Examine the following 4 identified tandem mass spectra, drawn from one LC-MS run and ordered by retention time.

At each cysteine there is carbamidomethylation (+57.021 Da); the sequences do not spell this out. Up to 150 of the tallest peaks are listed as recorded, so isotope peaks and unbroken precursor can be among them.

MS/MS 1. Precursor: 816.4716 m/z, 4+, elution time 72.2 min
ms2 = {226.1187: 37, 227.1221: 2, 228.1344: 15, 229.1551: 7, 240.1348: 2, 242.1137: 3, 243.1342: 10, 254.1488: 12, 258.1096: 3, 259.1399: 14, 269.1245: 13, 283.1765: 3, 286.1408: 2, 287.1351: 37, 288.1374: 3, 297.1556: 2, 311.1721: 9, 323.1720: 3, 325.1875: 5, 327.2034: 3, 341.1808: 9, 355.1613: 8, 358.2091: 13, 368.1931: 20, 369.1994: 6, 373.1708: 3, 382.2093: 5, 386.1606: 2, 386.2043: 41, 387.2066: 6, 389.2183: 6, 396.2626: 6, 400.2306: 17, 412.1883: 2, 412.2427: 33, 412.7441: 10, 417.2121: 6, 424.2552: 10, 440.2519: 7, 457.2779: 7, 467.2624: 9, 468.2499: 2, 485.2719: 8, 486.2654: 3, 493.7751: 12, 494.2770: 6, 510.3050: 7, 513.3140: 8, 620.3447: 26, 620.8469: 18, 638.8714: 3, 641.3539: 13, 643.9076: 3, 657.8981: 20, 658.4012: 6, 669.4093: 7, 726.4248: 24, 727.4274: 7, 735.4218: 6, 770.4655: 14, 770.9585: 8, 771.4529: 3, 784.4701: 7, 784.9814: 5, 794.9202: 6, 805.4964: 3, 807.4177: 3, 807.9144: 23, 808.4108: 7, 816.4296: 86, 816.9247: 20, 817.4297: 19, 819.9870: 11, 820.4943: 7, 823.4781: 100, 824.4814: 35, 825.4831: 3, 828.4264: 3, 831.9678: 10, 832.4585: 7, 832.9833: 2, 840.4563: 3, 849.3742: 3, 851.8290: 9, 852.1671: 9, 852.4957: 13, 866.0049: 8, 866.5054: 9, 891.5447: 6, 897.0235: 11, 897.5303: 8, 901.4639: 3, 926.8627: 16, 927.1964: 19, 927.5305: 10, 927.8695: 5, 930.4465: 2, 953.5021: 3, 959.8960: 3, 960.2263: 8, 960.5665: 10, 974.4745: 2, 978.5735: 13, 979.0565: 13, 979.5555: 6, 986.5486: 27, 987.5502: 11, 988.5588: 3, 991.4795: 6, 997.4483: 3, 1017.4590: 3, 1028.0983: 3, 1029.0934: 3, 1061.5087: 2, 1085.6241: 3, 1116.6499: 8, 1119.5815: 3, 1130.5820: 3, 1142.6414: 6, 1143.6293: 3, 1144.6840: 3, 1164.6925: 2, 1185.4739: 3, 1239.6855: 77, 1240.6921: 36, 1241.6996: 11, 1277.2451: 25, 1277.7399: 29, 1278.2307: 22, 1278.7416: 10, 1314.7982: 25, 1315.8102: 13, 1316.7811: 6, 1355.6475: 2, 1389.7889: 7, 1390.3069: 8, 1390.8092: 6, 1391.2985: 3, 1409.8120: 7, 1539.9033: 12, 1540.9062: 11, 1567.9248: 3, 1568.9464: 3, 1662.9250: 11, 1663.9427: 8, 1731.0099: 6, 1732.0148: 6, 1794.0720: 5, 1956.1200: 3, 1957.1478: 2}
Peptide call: SAGAVVPQPGAGVKPGKVPGVGLPGVYPGGVLPGAR
Estimated confidence: high, 90%
Other contenders: none close
Calculated mass: 3261.8350 Da; Share of listed intensity explained: 62%; Bonds covered: 16 of 35
Interpreted peaks:
400.2306 → y4
513.3140 → y5
669.4093 → y7
726.4248 → y8
823.4781 → y9
412.2427 → y9++
986.5486 → y10
493.7751 → y10++
1085.6241 → y11
1142.6414 → y12
1239.6855 → y13
620.3447 → y13++
1409.8120 → y15
1662.9250 → y18
831.9678 → y18++
1164.6925 → y25++
1277.2451 → y28++
851.8290 → y28+++
1389.7889 → y30++
926.8627 → y30+++
959.8960 → y31+++
287.1351 → b4
386.2043 → b5
485.2719 → b6
269.1245 → b4-H2O
368.1931 → b5-H2O
467.2624 → b6-H2O
259.1399 → a4
358.2091 → a5
457.2779 → a6
226.1187 → internal PQ
228.1344 → internal GAV
254.1488 → internal VPG
283.1765 → internal KPG
311.1721 → internal PGVG
323.1720 → internal PQP
325.1875 → internal VPQ
327.2034 → internal GAVV
382.2093 → internal PGAGV
417.2121 → internal PGVY
424.2552 → internal VVPQ
510.3050 → internal PGAGVK
227.1221 → internal PQ M+1
288.1374 → b4 M+1
369.1994 → b5-H2O M+1
387.2066 → b5 M+1
412.7441 → y9++ M+1
494.2770 → y10++ M+1
620.8469 → y13++ M+1
727.4274 → y8 M+1
824.4814 → y9 M+1
825.4831 → y9 M+2
852.1671 → y28+++ M+1
852.4957 → y28+++ M+2
927.1964 → y30+++ M+1
927.5305 → y30+++ M+2
927.8695 → y30+++ M+3
960.2263 → y31+++ M+1
960.5665 → y31+++ M+2
987.5502 → y10 M+1
988.5588 → y10 M+2
1240.6921 → y13 M+1
1241.6996 → y13 M+2
1277.7399 → y28++ M+1
1278.2307 → y28++ M+2
1278.7416 → y28++ M+3

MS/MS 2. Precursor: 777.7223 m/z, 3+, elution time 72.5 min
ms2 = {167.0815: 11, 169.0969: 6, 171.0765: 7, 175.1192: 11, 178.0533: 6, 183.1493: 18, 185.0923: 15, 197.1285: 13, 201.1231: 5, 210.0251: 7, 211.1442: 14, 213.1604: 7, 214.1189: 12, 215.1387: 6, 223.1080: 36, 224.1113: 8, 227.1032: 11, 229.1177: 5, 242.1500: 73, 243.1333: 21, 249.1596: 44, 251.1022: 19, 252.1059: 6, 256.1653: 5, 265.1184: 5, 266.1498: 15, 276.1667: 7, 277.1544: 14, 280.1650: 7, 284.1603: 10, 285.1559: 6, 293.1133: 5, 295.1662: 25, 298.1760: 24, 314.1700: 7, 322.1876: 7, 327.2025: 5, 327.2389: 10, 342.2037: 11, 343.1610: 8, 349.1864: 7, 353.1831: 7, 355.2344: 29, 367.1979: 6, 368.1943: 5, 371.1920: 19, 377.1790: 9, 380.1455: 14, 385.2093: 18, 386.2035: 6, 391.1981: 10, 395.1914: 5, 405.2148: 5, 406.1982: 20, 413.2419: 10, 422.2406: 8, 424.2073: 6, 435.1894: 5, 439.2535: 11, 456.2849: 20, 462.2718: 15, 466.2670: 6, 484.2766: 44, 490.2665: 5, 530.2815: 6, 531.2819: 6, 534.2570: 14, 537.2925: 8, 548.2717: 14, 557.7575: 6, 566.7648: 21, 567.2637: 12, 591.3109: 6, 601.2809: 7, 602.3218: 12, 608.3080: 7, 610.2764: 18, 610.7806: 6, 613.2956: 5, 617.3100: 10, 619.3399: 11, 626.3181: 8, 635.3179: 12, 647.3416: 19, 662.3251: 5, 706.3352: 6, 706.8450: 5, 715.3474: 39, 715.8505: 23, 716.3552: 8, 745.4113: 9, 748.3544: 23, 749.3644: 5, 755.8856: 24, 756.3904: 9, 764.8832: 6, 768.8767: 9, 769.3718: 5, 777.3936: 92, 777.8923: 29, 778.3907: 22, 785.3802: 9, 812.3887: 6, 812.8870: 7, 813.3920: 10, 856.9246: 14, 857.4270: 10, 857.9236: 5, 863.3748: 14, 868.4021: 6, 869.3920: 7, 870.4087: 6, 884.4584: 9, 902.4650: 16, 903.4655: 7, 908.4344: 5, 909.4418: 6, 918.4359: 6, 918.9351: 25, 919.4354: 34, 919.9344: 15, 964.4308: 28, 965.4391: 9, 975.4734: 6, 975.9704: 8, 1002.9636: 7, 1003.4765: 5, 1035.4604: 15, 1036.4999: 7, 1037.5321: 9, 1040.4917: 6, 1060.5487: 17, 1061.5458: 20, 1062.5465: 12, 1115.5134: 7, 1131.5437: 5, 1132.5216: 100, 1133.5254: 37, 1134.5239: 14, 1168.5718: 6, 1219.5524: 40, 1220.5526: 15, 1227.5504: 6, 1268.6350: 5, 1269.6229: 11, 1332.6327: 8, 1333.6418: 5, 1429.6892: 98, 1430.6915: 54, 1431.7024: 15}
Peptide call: YLGGVEPSVPLSPATN(+0.98)MSAHFR
Estimated confidence: very high, 99%
Other contenders: none close
Calculated mass: 2330.1365 Da; Share of listed intensity explained: 44%; Bonds covered: 17 of 21
Interpreted peaks:
175.1192 → y1
322.1876 → y2
530.2815 → y4
617.3100 → y5
748.3544 → y6
863.3748 → y7
964.4308 → y8
1035.4604 → y9
1132.5216 → y10
566.7648 → y10++
1219.5524 → y11
610.2764 → y11++
1332.6327 → y12
1429.6892 → y13
715.3474 → y13++
764.8832 → y14++
856.9246 → y16++
277.1544 → b2
391.1981 → b4
490.2665 → b5
902.4650 → b9
557.7575 → y10-H2O++
601.2809 → y11-H2O++
706.3352 → y13-H2O++
755.8856 → y14-H2O++
785.3802 → b8-H2O
884.4584 → b9-H2O
249.1596 → a2
462.2718 → a5
214.1189 → internal GGV
266.1498 → internal PSV-H2O
280.1650 → internal PLS-H2O
284.1603 → internal PSV
298.1760 → internal PLS
327.2025 → internal LGGV
343.1610 → internal GGVE
466.2670 → internal PLSPA
567.2637 → y10++ M+1
610.7806 → y11++ M+1
715.8505 → y13++ M+1
716.3552 → y13++ M+2
749.3644 → y6 M+1
756.3904 → y14-H2O++ M+1
857.4270 → y16++ M+1
857.9236 → y16++ M+2
903.4655 → b9 M+1
965.4391 → y8 M+1
1133.5254 → y10 M+1
1134.5239 → y10 M+2
1220.5526 → y11 M+1
1333.6418 → y12 M+1
1430.6915 → y13 M+1
1431.7024 → y13 M+2

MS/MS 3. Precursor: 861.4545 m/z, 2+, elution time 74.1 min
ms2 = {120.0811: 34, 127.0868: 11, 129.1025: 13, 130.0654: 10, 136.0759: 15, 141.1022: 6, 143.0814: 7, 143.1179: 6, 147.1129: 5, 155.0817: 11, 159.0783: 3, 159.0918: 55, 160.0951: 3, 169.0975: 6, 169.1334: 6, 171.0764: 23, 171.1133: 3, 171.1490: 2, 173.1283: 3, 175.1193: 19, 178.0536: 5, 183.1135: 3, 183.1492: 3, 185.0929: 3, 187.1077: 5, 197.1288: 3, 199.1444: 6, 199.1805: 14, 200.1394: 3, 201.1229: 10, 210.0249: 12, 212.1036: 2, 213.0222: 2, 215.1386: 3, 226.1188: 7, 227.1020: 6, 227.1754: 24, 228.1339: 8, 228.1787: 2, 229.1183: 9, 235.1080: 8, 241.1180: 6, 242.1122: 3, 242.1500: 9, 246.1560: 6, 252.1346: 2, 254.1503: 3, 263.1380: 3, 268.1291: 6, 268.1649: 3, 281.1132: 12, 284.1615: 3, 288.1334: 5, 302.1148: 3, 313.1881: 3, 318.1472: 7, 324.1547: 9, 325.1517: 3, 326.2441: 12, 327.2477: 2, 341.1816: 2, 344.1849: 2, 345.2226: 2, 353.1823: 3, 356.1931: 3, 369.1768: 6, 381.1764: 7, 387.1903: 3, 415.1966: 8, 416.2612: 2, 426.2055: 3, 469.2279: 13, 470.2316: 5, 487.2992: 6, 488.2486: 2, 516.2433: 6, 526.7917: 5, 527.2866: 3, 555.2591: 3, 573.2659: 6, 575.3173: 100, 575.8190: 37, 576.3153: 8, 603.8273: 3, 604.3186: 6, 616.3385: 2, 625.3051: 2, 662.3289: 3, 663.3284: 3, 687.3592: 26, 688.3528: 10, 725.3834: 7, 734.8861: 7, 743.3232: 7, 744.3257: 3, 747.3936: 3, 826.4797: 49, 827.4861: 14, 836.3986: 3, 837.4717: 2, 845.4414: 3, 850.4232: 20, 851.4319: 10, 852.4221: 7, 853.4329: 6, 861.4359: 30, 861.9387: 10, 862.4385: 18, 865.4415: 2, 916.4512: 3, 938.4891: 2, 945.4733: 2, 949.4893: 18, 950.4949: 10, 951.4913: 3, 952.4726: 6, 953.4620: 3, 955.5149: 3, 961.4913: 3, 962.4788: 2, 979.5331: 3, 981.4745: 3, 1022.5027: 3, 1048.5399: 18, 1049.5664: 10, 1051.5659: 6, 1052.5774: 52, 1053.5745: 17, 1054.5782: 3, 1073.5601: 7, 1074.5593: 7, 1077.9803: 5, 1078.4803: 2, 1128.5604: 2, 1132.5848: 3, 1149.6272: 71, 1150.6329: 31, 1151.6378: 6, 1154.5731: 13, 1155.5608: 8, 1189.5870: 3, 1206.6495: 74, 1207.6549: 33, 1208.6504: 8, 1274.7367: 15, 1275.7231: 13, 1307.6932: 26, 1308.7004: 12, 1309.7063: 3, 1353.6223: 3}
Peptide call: LN(+0.98)WTGPPEPIEAAVAR
Estimated confidence: high, 90%
Other contenders: none close
Calculated mass: 1720.8784 Da; Share of listed intensity explained: 54%; Bonds covered: 13 of 15
Interpreted peaks:
175.1193 → y1
246.1560 → y2
345.2226 → y3
416.2612 → y4
487.2992 → y5
616.3385 → y6
826.4797 → y8
955.5149 → y9
1052.5774 → y10
526.7917 → y10++
1149.6272 → y11
575.3173 → y11++
1206.6495 → y12
603.8273 → y12++
1307.6932 → y13
747.3936 → y14++
229.1183 → b2
415.1966 → b3
516.2433 → b4
573.2659 → b5
938.4891 → y9-NH3
555.2591 → b5-H2O
201.1229 → a2
488.2486 → a4
127.0868 → internal GP-CO
143.0814 → internal AA
143.1179 → internal AV-CO
155.0817 → internal GP
159.0783 → internal TG
171.1133 → internal AV
227.1020 → internal PE
242.1500 → internal AAV
252.1346 → internal GPP
288.1334 → internal WT
302.1148 → internal N(+0.98)W
313.1881 → internal AAVA
324.1547 → internal PPE
353.1823 → internal TGPP
381.1764 → internal GPPE
469.2279 → internal EPIE
159.0918 → imm W
160.0951 → imm W M+1
470.2316 → internal EPIE M+1
575.8190 → y11++ M+1
576.3153 → y11++ M+2
827.4861 → y8 M+1
1053.5745 → y10 M+1
1054.5782 → y10 M+2
1150.6329 → y11 M+1
1151.6378 → y11 M+2
1207.6549 → y12 M+1
1208.6504 → y12 M+2
1308.7004 → y13 M+1
1309.7063 → y13 M+2

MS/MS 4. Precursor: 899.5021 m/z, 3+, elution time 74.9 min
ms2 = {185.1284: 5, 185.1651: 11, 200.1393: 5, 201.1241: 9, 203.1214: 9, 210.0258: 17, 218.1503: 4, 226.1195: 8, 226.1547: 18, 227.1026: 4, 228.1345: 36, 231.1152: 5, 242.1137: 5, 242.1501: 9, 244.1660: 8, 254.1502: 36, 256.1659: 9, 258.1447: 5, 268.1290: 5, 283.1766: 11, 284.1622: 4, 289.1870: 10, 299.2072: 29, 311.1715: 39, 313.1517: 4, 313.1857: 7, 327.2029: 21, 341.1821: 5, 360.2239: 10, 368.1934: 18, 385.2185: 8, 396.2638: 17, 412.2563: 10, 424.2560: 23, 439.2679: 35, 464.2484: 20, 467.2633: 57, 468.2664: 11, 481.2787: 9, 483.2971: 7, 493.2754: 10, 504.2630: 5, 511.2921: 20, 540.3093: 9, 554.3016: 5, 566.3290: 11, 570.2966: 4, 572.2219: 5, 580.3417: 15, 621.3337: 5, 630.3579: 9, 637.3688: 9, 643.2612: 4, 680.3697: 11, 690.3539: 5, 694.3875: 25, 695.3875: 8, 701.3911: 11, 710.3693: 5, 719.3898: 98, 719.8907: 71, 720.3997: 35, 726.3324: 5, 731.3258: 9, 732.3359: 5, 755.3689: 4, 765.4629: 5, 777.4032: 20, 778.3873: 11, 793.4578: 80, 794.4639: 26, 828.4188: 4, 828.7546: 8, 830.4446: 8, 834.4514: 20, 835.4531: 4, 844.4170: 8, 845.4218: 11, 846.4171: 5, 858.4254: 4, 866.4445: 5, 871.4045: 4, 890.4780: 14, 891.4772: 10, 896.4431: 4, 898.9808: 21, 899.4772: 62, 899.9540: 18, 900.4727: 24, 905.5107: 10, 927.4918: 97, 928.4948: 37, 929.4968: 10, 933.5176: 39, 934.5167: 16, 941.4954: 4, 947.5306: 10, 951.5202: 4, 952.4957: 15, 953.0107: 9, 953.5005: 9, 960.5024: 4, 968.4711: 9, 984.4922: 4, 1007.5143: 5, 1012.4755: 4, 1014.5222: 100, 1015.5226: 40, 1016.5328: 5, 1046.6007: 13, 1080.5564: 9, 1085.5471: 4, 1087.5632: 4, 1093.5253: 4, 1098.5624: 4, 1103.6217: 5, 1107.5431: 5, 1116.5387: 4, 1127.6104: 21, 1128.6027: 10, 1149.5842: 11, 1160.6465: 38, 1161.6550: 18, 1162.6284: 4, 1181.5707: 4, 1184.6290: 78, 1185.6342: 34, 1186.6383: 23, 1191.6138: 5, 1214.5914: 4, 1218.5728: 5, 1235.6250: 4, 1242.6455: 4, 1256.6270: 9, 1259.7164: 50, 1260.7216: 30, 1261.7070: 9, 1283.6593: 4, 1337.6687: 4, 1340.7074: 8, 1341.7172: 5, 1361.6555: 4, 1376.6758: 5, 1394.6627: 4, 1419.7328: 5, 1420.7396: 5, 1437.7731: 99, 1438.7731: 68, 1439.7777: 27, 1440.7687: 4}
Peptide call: VAGVPGVGGVPGVGGVPGVGISPEAQAAAAAK
Estimated confidence: very high, 99%
Other contenders: none close
Calculated mass: 2695.4657 Da; Share of listed intensity explained: 65%; Bonds covered: 24 of 31
Interpreted peaks:
218.1503 → y2
289.1870 → y3
360.2239 → y4
630.3579 → y7
701.3911 → y8
830.4446 → y9
927.4918 → y10
464.2484 → y10++
1014.5222 → y11
1127.6104 → y12
1184.6290 → y13
1340.7074 → y15
1437.7731 → y16
719.3898 → y16++
228.1345 → b3
327.2029 → b4
424.2560 → b5
481.2787 → b6
580.3417 → b7
637.3688 → b8
694.3875 → b9
793.4578 → b10
947.5306 → b12
1046.6007 → b13
1103.6217 → b14
1160.6465 → b15
1259.7164 → b16
201.1241 → y2-NH3
1420.7396 → y16-NH3
200.1393 → a3
299.2072 → a4
396.2638 → a5
765.4629 → a10
227.1026 → internal PE
254.1502 → internal GVP
258.1447 → internal GIS
311.1715 → internal GVPG
313.1857 → internal VGGV
368.1934 → internal PGVGG
467.2633 → internal PGVGGV
511.2921 → internal PGVGIS
468.2664 → internal PGVGGV M+1
695.3875 → b9 M+1
719.8907 → y16++ M+1
794.4639 → b10 M+1
928.4948 → y10 M+1
929.4968 → y10 M+2
1015.5226 → y11 M+1
1016.5328 → y11 M+2
1161.6550 → b15 M+1
1185.6342 → y13 M+1
1186.6383 → y13 M+2
1260.7216 → b16 M+1
1341.7172 → y15 M+1
1438.7731 → y16 M+1
1439.7777 → y16 M+2
1440.7687 → y16 M+3

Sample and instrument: Derived from Homo sapiens. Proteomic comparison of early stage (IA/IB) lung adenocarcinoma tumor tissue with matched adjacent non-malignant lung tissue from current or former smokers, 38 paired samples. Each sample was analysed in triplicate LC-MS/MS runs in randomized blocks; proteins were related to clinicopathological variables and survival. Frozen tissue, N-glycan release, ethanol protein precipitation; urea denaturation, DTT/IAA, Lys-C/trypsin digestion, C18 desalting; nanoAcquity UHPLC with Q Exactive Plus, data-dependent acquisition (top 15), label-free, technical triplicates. The sample: material: lung tissue; clinical group: lung adenocarcinoma tumor; method: nanoLC-MS/MS, Q Exactive Plus, data-dependent, label-free. Fragmentation method: HCD.